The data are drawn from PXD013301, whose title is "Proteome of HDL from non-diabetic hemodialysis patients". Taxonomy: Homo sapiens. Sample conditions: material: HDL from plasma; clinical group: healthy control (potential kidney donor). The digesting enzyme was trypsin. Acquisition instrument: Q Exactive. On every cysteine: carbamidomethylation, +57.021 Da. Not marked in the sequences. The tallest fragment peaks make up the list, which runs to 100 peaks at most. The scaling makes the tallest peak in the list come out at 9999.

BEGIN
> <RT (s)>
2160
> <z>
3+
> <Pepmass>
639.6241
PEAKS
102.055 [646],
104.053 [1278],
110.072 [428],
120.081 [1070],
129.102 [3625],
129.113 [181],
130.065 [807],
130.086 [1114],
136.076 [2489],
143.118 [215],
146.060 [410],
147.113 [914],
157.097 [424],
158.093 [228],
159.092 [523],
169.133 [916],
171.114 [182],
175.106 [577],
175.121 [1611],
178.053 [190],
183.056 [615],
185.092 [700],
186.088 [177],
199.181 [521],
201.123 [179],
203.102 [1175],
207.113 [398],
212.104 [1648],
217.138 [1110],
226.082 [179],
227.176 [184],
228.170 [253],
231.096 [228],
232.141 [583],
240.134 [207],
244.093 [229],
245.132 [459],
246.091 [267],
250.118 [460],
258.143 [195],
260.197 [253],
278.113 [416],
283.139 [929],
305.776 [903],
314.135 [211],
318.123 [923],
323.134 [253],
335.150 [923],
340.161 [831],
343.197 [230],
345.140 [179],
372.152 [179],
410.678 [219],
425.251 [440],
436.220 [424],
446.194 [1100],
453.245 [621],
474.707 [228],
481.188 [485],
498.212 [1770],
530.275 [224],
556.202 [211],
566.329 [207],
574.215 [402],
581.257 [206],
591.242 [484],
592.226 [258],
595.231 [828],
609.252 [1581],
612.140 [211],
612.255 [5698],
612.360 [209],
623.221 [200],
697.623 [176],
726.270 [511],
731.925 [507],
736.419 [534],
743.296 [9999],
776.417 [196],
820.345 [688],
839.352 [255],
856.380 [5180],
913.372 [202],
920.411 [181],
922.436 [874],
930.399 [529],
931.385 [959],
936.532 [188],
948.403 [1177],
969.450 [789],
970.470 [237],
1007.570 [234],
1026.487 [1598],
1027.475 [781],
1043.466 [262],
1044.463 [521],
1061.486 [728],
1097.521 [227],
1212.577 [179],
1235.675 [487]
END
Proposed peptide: TTENYPNAGLIMNYCR (prob. 0.99)
Modified residues: only the fixed ones
Molecular formula: C81H125N23O27S2
Calculated monoisotopic mass: 1915.8557 Da
Matched intensity: 69%
Bonds covered: 11 of 15
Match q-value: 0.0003
Species: Homo sapiens
Identified fragments:
743.296 → y5+
612.255 → y4+
856.380 → y6+
136.076 → Y immonium
498.212 → y3+
212.104 → internal PN
175.121 → y1+
1026.487 → y8+
609.252 → b5+
104.053 → M immonium
948.403 → b9+
203.102 → b2+
217.138 → internal IM-CO
931.385 → b9-NH3+
283.139 → internal PNA
318.123 → y2-NH3+
335.150 → y2+
340.161 → internal PNAG
595.231 → y4-NH3+
1061.486 → b10+
185.092 → b2-H2O+
820.345 → b7+
102.055 → E immonium
453.245 → internal PNAGL
175.106 → a2+
930.399 → b9-H2O+
199.181 → internal LI-CO
1044.463 → b10-NH3+
726.270 → y5-NH3+
481.188 → y3-NH3+
591.242 → b5-H2O+
250.118 → internal NY-CO
245.132 → internal IM
278.113 → internal NY
246.091 → internal MN
592.226 → b5-NH3+
839.352 → y6-NH3+
244.093 → internal EN
231.096 → internal TE
158.093 → y1-NH3+
1097.521 → y9+
143.118 → internal GL-CO
314.135 → b3-H2O+
566.329 → internal PNAGLI
581.257 → a5+
227.176 → internal LI
171.114 → internal GL
920.411 → a9+
129.113 → R immonium
226.082 → internal EN-H2O
345.140 → internal TEN
372.152 → y5++
186.088 → internal NA